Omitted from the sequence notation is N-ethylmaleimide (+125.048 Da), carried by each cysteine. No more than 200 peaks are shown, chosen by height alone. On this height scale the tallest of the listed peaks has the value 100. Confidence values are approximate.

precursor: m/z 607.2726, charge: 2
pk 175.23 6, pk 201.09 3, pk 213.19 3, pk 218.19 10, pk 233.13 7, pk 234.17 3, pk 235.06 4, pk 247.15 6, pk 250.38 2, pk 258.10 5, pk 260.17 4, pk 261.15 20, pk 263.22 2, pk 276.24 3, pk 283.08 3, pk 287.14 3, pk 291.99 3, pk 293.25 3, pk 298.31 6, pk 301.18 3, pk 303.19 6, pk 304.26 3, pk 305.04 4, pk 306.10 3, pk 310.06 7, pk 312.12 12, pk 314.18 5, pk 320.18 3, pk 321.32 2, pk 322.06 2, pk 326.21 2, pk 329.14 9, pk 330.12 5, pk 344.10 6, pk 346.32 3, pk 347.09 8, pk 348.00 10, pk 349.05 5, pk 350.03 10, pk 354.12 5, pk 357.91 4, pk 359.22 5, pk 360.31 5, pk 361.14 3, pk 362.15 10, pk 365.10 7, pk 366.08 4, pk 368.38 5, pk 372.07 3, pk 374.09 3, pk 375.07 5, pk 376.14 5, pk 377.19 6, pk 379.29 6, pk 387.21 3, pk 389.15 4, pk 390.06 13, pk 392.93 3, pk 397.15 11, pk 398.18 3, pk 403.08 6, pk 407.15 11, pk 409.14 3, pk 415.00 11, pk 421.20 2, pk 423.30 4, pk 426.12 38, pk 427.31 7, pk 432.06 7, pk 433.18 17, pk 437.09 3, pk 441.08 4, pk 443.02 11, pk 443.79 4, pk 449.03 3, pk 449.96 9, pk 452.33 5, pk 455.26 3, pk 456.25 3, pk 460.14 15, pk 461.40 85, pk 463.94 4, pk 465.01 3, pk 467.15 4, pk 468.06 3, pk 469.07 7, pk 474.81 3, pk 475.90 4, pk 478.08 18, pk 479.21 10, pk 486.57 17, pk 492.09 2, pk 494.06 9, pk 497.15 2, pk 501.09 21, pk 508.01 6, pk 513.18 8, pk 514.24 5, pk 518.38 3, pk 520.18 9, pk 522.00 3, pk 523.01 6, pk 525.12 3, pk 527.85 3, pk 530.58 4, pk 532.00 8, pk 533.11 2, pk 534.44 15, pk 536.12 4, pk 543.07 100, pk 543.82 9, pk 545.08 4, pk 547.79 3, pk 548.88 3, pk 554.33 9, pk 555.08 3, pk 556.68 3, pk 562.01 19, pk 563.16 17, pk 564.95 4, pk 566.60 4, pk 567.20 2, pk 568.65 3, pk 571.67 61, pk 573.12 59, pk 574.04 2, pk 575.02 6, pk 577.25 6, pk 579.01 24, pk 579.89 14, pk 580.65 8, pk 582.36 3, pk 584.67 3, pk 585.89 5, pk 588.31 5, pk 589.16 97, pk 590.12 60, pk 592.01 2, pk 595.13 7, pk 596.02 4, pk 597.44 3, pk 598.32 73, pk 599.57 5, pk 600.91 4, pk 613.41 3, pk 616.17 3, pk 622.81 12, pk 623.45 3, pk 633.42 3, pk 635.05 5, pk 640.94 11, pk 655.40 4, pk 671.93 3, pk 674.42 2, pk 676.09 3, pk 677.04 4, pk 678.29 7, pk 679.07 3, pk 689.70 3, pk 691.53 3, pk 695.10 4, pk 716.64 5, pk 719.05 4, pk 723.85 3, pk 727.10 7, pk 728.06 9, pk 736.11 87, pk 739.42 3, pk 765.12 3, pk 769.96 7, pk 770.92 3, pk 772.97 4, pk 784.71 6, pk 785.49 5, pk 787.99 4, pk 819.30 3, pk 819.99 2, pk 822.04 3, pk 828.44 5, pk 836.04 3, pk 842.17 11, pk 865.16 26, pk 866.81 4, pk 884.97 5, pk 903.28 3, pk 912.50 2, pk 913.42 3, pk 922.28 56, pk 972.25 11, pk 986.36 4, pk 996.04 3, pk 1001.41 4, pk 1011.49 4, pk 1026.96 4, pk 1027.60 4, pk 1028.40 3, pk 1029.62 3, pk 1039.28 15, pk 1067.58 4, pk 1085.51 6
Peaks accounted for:
312.12  y2 +HR
426.12  y3 +N
573.12  y4 +F
736.11  y5 +Y
865.16  y6 +E
433.18  y6^2
922.28  y7 +G
461.40  y7^2
543.07  y8^2 +Y
571.67  y9^2 +G
291.99  b3 +AGY
478.08  b5 +GE
1039.28  b9
520.18  b9^2
460.14  b5-H2O
598.32  precursor-H2O^2
427.31  y3 isotope
574.04  y4 isotope
Assignment: AGYGEYFNHR
Estimated probability: 0.99
PTMs: none | Calculated mass: 1212.5312 Da | Cleavages seen: 9 of 9 | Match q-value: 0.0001 | Observed mass: 1212.531 Da

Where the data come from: Protease: trypsin. The measurements used Orbitrap Fusion Lumos as the mass spectrometer and CID for fragmentation. The fragment scans are low resolution (about ±0.5 m/z).